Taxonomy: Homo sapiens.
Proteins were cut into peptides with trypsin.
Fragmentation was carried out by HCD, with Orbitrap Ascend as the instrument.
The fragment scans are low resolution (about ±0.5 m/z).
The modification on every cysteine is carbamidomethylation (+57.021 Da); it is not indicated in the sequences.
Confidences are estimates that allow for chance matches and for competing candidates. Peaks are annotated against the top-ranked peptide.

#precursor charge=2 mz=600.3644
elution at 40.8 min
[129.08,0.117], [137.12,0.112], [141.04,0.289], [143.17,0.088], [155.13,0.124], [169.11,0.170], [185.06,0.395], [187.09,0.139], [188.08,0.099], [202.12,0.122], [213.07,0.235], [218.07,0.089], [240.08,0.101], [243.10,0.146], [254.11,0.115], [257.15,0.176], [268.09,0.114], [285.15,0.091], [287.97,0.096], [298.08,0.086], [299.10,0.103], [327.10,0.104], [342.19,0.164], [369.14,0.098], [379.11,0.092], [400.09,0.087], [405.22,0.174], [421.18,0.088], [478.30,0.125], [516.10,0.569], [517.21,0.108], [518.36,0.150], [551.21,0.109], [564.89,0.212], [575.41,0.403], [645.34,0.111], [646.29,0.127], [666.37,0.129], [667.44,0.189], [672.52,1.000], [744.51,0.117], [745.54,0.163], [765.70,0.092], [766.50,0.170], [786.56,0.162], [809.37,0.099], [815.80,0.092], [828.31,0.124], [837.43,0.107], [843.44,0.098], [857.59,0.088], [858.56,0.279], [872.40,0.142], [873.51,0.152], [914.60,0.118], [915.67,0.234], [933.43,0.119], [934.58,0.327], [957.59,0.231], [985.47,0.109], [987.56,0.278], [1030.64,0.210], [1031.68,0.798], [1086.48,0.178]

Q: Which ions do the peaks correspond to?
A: 155.13 is y1 +K(+8.01), 268.09 is y2 +I, 478.30 is y4 +PI, 575.41 is y5 +P, 672.52 is y6 +P, 786.56 is y7 +N, 873.51 is y8 +S, 987.56 is y9 +N, 213.07 is b2 +VL, 327.10 is b3 +N, 137.12 is y1-H2O, 914.60 is b9-H2O, 185.06 is a2

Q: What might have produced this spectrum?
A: VLNSNPPPIIK(+8.01)
ID confidence: very strong, 99%